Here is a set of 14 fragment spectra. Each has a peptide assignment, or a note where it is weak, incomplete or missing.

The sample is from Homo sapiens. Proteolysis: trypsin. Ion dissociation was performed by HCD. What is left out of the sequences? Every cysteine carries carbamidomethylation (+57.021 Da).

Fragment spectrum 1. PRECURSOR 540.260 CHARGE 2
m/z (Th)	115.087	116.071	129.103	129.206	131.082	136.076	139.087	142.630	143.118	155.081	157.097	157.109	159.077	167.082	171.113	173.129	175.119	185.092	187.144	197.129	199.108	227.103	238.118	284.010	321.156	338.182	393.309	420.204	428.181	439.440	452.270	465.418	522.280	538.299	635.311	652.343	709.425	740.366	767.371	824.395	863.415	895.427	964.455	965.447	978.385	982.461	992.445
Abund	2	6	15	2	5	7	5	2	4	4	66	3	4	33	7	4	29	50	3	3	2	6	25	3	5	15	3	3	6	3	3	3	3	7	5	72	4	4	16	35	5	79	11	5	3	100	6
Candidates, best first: {"PSAGN(deam)NSLYR": "99%"}
Molecular formula: C45H70N14O17; Monoisotopic mass: 1078.5043 Da; Source protein: Beta-2-glycoprotein 1 (APOH, P02749); Taxon: Homo sapiens
Fragment ions: y9 982.461, y8 895.427, y5 652.343, a2 157.097, b2 185.092, y7 824.395, b2-H2O 167.082, y1 175.119, b3-H2O 238.118, y6 767.371, y2 338.182, y9-H2O 964.455, imm(Y) 136.076, y4 538.299, b5 428.181, y2-NH3 321.156, y5-NH3 635.311, int. SA-CO 131.082, int. SA 159.077, y1-H2O 157.109

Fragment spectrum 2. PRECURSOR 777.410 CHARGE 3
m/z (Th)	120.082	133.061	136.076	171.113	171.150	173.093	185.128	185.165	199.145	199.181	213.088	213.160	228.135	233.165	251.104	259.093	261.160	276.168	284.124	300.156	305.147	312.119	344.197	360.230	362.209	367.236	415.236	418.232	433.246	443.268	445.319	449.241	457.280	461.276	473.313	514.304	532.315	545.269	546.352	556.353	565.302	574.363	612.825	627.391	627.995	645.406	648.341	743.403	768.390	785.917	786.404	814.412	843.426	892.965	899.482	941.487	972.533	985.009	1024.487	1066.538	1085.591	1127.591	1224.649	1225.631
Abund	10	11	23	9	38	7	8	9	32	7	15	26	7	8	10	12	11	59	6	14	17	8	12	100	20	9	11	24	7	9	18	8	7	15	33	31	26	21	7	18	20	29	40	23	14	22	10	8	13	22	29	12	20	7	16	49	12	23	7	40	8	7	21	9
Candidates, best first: {"VVYSPVDGTRPSESIVVPGN(deam)TR": "90%"}
Molecular formula: C101H164N28O35; Monoisotopic mass: 2329.1914 Da; Source protein: Collagen alpha-1(XII) chain (COL12A1, Q99715); Taxon: Homo sapiens
Fragment ions: y2 276.168, y18++ 941.487, y20++ 1066.538, a2 171.150, b2 199.145, imm(Y) 136.076, y19++ 985.009, y15++ 785.917, y5 545.269, y16++ 843.426, b3 362.209, b3-H2O 344.197, y7 743.403, b4 449.241, y17++ 892.965

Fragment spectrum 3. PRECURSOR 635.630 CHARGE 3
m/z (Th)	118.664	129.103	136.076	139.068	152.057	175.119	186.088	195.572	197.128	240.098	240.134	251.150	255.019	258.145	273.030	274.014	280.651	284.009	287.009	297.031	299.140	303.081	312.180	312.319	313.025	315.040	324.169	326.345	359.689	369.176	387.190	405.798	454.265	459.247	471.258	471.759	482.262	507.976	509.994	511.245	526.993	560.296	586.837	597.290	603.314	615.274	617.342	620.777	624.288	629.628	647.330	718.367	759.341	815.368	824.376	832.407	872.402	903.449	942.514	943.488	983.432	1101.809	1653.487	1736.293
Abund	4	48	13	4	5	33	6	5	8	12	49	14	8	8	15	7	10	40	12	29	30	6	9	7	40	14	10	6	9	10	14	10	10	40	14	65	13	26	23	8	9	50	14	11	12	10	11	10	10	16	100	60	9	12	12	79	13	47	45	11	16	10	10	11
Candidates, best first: {"EKEIDEQEANASTFHR at M+1": "80%", "EKEIDEQ(deam)EANASTFHR": "10%"}
The extra dalton could be deamidation or an isotope peak.
Source protein: E3 ubiquitin-protein ligase HERC2 (HERC2, O95714); Taxon: Homo sapiens
Fragment ions (first sequence): y5 647.330, y7 832.407, y6 718.367, y4 560.296, b2-H2O 240.134, y8 903.449, y3 459.247, y1 175.119, b8-H2O 983.432, p-NH3+++ 629.628, b3 387.190, b4-H2O 482.262, b7 872.402, b5-H2O 597.290, b3-H2O 369.176, y5++ 324.169, b11-NH3++ 620.777, y4++ 280.651, y2 312.180, y6++ 359.689, b2 258.145, int. AN 186.088

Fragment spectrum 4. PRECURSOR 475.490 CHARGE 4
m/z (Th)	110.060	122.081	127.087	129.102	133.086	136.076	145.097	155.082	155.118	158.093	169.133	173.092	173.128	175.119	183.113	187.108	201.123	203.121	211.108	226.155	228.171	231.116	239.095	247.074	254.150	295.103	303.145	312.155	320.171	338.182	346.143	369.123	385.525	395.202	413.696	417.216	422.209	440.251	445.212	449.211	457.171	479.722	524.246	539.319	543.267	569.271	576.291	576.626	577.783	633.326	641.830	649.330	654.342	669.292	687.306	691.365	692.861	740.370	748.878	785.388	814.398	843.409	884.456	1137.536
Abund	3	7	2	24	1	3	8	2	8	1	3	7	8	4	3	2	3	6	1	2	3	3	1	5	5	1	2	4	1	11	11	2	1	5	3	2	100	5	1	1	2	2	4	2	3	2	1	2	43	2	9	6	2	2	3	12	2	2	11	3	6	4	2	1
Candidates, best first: {"ATVMDVKPVDYREYGR": "99%"}
Molecular formula: C83H131N23O26S; Monoisotopic mass: 1897.9356 Da; Source protein: Replication protein A 70 kDa DNA-binding subunit (RPA1, P27694); Taxon: Homo sapiens
Fragment ions: y6++ 422.209, y9++ 577.783, y11++ 691.365, y12++ 748.878, int. VMD 346.143, y10++ 641.830, a2 145.097, int. TV-CO 173.128, b2 173.092, int. VM-CO 203.121, y13++ 814.398, int. MD 247.074, int. DVKP 440.251, b3-H2O 254.150, y3 395.202, int. PVD 312.155, y1 175.119, y4 524.246, y6 843.409, int. TV-H2O 183.113, imm(Y) 136.076, int. TV 201.123, int. VK 228.171, y6-NH3++ 413.696, y13+++ 543.267, int. VM 231.116, y7++ 479.722, b2-H2O 155.082, y9-NH3++ 569.271, int. KP 226.155, y12-NH3++ 740.370, y14+++ iso1 576.626, y9-NH3 1137.536, int. VMDV 445.212, y9+++ 385.525, int. YR 320.171, y14+++ 576.291, y1-NH3 158.093, int. YRE 449.211

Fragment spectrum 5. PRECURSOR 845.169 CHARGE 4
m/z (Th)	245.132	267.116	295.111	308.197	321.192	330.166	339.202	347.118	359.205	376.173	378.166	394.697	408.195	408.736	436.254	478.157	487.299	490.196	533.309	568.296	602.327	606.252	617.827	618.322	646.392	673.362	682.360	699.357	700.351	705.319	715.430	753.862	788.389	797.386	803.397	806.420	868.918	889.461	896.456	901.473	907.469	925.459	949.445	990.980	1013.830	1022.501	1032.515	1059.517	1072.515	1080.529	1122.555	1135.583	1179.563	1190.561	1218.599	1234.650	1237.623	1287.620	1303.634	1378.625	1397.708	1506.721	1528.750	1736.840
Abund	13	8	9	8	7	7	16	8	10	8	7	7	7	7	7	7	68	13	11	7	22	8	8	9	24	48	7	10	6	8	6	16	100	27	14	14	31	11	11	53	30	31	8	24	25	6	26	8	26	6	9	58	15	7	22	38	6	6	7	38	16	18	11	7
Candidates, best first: {"LPQPPICTIDVYMIMVKCWMIDADSRPK": "60%", "PLQPPICTIDVYMIMVKCWMIDADSRPK": "40%"}
The order of two neighbouring residues is in doubt.
Fragment ions (first sequence): y7 788.389, y4 487.299, b10 1135.583, y8 901.473, y6 673.362, b11 1234.650, y11 1378.625, y15++ 925.459, y14++ 868.918, b8 907.469, y17++ 1072.515, y9 1032.515, y25+++ 1013.830, b6 646.392, y16++ 990.980, y5 602.327, y10 1218.599, y12 1506.721, b3 339.202, b12 1397.708, y12++ 753.862, y19++ 1179.563, y13++ 803.397, b7 806.420, int. MI 245.132, int. CTID 490.196, b8-H2O 889.461, b13 1528.750, b5 533.309, int. YM 295.111, int. CW 347.118, int. KCWM 606.252, int. MIM 376.173, int. PPI 308.197, int. YM-CO 267.116, b3-H2O 321.192, int. DVY 378.166, int. CWM 478.157, y7++ 394.697, int. TID 330.166, b4 436.254, y14 1736.840, int. YMI 408.195, int. PPICTI 682.360

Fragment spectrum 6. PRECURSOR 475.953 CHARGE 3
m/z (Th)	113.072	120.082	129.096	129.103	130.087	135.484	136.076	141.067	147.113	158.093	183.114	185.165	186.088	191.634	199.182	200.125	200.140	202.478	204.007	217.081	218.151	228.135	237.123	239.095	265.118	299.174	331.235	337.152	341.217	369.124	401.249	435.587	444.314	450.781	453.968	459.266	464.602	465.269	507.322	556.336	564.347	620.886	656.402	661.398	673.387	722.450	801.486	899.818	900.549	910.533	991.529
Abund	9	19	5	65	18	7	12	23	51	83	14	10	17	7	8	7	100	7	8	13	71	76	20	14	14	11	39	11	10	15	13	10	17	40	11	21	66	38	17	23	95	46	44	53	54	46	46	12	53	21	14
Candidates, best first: {"NALNIVKNDLIAK": "99%"}
Molecular formula: C63H112N18O19; Monoisotopic mass: 1424.8351 Da; Source protein: C-Jun-amino-terminal kinase-interacting protein 4 (SPAG9, O60271); Taxon: Homo sapiens
Fragment ions: y2-H2O 200.140, y10++ 564.347, a2 158.093, int. LN 228.135, y2 218.151, y1-H2O 129.103, y6 673.387, y8 900.549, y1 147.113, y7 801.486, y11++ 620.886, y12++ 656.402, y8++ 450.781, y3 331.235, y1-NH3 130.087, y9++ 507.322, b2 186.088, y4 444.314, y7++ 401.249, b3 299.174, int. LNI 341.217

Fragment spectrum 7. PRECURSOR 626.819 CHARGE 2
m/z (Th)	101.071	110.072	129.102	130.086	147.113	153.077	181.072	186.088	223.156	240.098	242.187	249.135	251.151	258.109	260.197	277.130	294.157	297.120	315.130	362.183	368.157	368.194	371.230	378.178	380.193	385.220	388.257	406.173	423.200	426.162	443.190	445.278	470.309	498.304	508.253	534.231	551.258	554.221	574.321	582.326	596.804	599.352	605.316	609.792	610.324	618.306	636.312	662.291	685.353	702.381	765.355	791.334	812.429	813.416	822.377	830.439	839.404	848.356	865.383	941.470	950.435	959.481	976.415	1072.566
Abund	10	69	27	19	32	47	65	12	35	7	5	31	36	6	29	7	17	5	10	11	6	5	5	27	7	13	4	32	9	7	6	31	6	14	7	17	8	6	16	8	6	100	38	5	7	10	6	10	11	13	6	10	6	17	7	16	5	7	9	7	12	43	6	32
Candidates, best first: {"(carb)-HLEQQEGQLK": "99%"}
Molecular formula: C52H85N17O19; Monoisotopic mass: 1251.6208 Da; Source protein: Involucrin (IVL, P07476); Taxon: Homo sapiens
Fragment ions: imm(H) 110.072, b1 181.072, a1 153.077, y8 959.481, y9 1072.566, y1 147.113, y4 445.278, y2 260.197, y1-H2O 129.102, y1-NH3 130.086, b2 294.157, b4-NH3 534.231, y7-NH3 813.416, y5 574.321, y7 830.439, y6 702.381, int. GQ 186.088, y6-NH3 685.353, int. QEG 315.130, p-NH3++ 618.306, imm(Q) 101.071, b5-NH3 662.291, b6-NH3 791.334, b3 423.200, b7 865.383, b4 551.258, b7-NH3 848.356, int. EQ-H2O 240.098, y8-H2O 941.470, int. QQEG 443.190, b8-NH3 976.415, int. EQ 258.109, y7-H2O 812.429, y3-NH3 371.230, int. QEG-H2O 297.120, y2-H2O 242.187, y3 388.257

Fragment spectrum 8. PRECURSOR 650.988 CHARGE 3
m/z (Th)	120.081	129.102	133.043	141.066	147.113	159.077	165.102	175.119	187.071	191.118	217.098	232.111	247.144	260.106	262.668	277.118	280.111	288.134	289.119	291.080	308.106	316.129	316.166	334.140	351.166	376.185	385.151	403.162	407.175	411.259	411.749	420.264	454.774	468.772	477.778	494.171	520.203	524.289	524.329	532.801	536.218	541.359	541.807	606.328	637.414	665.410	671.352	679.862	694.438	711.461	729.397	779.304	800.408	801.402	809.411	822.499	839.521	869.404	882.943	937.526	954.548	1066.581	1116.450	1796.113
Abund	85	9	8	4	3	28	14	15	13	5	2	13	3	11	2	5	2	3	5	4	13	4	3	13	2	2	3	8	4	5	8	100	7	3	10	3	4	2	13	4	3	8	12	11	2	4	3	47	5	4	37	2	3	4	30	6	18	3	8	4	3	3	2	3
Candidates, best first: {"DAFCVFEQN(deam)QGLPLRR": "99%"}
Molecular formula: C85H131N25O26S; Monoisotopic mass: 1949.9418 Da; Source protein: Amine oxidase [copper-containing] 3 (AOC3, Q16853); Taxon: Homo sapiens
Fragment ions: y7++ 420.264, imm(F) 120.081, y11++ 679.862, y12++ 729.397, y13++ 809.411, a2 159.077, y7 839.521, y1 175.119, b3 334.140, int. CV-CO 232.111, int. FC 308.106, b2 187.071, y4-NH3 524.329, y9++ 541.807, int. CV 260.106, y10++ 606.328, y8++ 477.778, y14++ 882.943, y7-NH3++ 411.749, imm(C(cam)) 133.043, y4 541.359, y7-NH3 822.499, y6-NH3 694.438, int. FE 277.118, int. FEQN(deam) 520.203, int. FCV 407.175, b3-H2O 316.129, y6 711.461, y8-NH3 937.526, b4 494.171, int. VF 247.144, y13-H2O++ 800.408, y8 954.548, int. CVFE 536.218, y11-NH3++ 671.352, int. FC-CO 280.111, y4-NH3++ 262.668, y5-NH3 637.414, int. VFE 376.185

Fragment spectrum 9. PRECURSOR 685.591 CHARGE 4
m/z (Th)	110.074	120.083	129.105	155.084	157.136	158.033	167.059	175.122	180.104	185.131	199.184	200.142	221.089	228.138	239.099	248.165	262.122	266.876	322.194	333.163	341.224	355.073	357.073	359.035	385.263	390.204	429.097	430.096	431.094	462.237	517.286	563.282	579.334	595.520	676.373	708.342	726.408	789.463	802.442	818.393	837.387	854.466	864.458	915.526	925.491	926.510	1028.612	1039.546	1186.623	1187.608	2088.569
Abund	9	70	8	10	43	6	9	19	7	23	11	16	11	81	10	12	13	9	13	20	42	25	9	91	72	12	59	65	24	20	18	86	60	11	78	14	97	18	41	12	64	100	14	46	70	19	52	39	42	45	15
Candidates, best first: {"ERKEMREMTKSFFNAQFGSLFR": "90%"}
Molecular formula: C121H187N35O34S2; Monoisotopic mass: 2738.3421 Da; Source protein: 5'-nucleotidase domain-containing protein 3 (NT5DC3, Q86UY8); Taxon: Homo sapiens
Fragment ions: y7 854.466, y6 726.408, imm(F) 120.083, y5 579.334, y10 1186.623, y9 1039.546, int. FNA 333.163, y1 175.122, y2 322.194

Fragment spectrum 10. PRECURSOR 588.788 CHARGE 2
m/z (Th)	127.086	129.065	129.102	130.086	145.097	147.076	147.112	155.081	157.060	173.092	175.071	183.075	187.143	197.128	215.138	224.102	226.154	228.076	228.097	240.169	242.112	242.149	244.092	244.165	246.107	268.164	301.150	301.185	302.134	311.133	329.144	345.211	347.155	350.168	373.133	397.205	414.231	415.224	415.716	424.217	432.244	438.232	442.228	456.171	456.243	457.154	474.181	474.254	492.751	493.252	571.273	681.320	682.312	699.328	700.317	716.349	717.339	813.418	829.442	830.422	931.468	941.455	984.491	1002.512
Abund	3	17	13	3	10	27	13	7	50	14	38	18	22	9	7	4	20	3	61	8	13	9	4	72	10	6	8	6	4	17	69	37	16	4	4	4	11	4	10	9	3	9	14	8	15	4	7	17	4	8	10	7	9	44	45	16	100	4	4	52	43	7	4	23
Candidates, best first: {"SSATIQN(deam)ETPK": "90%", "SSATIQ(deam)NETPK": "10%"}
Too few site-determining ions to place the modification firmly.
Molecular formula: C48H81N13O21; Monoisotopic mass: 1175.5670 Da; Source protein: Protein FAM76B (FAM76B, Q5HYJ3); Taxon: Homo sapiens
Fragment ions (first sequence): y6 717.339, y2 244.165, b4-H2O 329.144, b3-H2O 228.097, y7 830.422, b2-H2O 157.060, y6-NH3 700.317, y6-H2O 699.328, y8 931.468, b2 175.071, y3 345.211, a2 147.076, y9 1002.512, int. TI-CO 187.143, y2-H2O 226.154, y4 474.254, b4 347.155, y4-H2O 456.243, b5-H2O 442.228, int. AT 173.092, y1-H2O 129.102, y1 147.112, int. ATIQ 414.231, b6-NH3 571.273, y7++ 415.716, b3 246.107, int. AT-CO 145.097, int. TI-H2O 197.128, int. IQ 242.149, int. AT-H2O 155.081, int. QN(deam)ET 474.181, int. TI 215.138, y9-H2O 984.491, y9-H2O++ 492.751, int. QN(deam) 244.092, int. QN(deam)E 373.133, y6-H2O++ 350.168, y1-NH3 130.086

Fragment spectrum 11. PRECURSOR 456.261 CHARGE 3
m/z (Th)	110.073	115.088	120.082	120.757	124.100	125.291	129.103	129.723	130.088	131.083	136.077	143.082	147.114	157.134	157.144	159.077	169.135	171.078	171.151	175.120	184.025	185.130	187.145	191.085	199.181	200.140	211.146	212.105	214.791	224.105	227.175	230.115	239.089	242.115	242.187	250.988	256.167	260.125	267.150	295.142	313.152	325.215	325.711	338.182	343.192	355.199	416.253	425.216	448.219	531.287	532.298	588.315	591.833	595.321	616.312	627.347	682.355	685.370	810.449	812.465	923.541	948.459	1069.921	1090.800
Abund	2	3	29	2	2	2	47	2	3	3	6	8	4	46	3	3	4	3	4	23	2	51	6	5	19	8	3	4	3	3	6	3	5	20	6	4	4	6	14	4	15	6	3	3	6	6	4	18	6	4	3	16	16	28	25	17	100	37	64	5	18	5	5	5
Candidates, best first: {"IAASTLKSGISYR": "99%"}
Molecular formula: C60H103N17O19; Monoisotopic mass: 1365.7616 Da; Source protein: Interleukin-4 receptor subunit alpha (IL4R, P24394); Taxon: Homo sapiens
Fragment ions: y6 682.355, y7 810.449, b2 185.130, a2 157.134, y5 595.321, y1 175.120, int. AST-H2O 242.115, y8 923.541, y3 425.216, y12++ 627.347, y11++ 591.833, b12-NH3++ 588.315, int. AA 143.082, int. LK 242.187, int. AST 260.125, imm(Y) 136.077, b9-NH3 812.465, int. AAS-H2O 212.105, b3 256.167, int. AAS 230.115, y2 338.182, int. AA-CO 115.088, int. AS 159.077, int. AS-CO 131.083

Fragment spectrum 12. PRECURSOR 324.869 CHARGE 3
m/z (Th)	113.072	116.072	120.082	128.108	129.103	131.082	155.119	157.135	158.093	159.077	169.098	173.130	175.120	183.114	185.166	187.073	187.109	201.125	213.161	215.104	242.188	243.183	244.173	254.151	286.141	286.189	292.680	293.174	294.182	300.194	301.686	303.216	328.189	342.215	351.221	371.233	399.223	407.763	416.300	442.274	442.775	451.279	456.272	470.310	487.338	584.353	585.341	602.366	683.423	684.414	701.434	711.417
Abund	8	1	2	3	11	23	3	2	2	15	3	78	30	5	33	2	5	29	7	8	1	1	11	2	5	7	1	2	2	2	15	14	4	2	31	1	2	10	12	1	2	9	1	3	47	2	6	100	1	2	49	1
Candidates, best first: {"ASLVDAIKR": "99%"}
Molecular formula: C42H77N13O13; Monoisotopic mass: 971.5764 Da; Source protein: Calmodulin-lysine N-methyltransferase (CAMKMT, Q7Z624); Taxon: Homo sapiens
Fragment ions: y5 602.366, int. SL-CO 173.130, y6 701.434, y4 487.338, int. LV-CO 185.166, y6++ 351.221, y1 175.120, int. SL 201.125, a2 131.082, y5++ 301.686, b2 159.077, y2 303.216, y3 416.300, y4++ 244.173, y7++ 407.763, y8++ 451.279, int. VD 215.104, int. LV 213.161, y2-NH3 286.189, y5-NH3 585.341, int. SL-H2O 183.114, int. VDA 286.141, int. VD-CO 187.109, int. LVD 328.189, y4-NH3 470.310, y1-NH3 158.093, y5-H2O 584.353, int. SLV 300.194, y6-NH3 684.414, y6-H2O++ 342.215, b3-H2O 254.151, y5-NH3++ 293.174, int. DA 187.073, int. LVDA 399.223, b4 371.233, y6-H2O 683.423, int. IK 242.188, y5-H2O++ 292.680, y8-H2O++ 442.274

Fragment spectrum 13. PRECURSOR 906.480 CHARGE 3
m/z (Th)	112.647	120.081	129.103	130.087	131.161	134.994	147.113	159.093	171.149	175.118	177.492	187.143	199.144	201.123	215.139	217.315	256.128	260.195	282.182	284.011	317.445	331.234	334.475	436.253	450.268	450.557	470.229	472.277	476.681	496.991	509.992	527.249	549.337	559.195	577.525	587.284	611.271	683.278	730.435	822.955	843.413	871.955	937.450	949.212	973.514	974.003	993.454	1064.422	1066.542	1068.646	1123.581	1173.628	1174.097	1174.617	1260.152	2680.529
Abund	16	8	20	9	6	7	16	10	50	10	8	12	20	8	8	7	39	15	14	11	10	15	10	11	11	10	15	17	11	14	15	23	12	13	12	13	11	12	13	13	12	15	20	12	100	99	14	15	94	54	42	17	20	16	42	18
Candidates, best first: {"VVTATLWGEDADKFDGSRQPVLAIK at M+1": "90%"}
Molecular formula: C122H194N32O38; Monoisotopic mass: 2715.4232 Da; Source protein: Replication protein A 70 kDa DNA-binding subunit (RPA1, P27694); Taxon: Homo sapiens
Fragment ions: y18++ 973.514, y19++ 1066.542, y10 1068.646, a2 171.149, b2 199.144, y1-H2O 129.103, b5 472.277, y1 147.113, y3 331.234, y2 260.195, y16-NH3++ 871.955, b3-H2O 282.182, y15++ 822.955, int. TL-CO 187.143, imm(W) 159.093, y1-NH3 130.087, int. VT 201.123, imm(F) 120.081, int. TL 215.139

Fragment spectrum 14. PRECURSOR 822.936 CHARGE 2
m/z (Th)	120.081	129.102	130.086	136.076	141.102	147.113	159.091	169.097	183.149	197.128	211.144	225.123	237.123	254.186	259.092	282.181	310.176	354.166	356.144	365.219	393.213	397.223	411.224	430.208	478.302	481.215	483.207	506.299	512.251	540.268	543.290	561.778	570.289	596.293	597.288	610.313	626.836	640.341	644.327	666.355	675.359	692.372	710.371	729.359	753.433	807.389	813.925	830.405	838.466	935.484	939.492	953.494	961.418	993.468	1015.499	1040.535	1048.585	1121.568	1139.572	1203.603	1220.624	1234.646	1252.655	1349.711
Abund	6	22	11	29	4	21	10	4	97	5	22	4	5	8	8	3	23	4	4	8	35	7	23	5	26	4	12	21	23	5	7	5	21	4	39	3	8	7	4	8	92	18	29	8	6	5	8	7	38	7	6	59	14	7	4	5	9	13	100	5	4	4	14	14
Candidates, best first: {"(pyro)-QLAPIWDKLGETYK": "99%"}
Molecular formula: C78H117N17O22; Monoisotopic mass: 1643.8559 Da; Source protein: Protein disulfide-isomerase (P4HB, P07237); Taxon: Homo sapiens
Fragment ions: y9 1139.572, int. PI-CO 183.149, y11++ 675.359, y8 953.494, y5 597.288, y7 838.466, b4 393.213, y6 710.371, imm(Y) 136.076, a5 478.302, y3 411.224, int. PIWD 512.251, y2 310.176, y1-H2O 129.102, int. PI 211.144, y1 147.113, b5 506.299, y9++ 570.289, b6 692.372, y11 1349.711, y10 1252.655, y9-H2O 1121.568, y1-NH3 130.086, imm(W) 159.091, b9 1048.585, a4 365.219, p-H2O++ 813.925, y10++ 626.836, y11-H2O++ 666.355, int. PIWDK 640.341, int. IWDK 543.290, int. PIW 397.223, int. PIWDKL 753.433, a2 197.128, y9-NH3++ 561.778, y4 540.268, int. WDK 430.208, b11 1234.646, b2 225.123, int. AP 169.097, int. AP-CO 141.102, int. LAP 282.181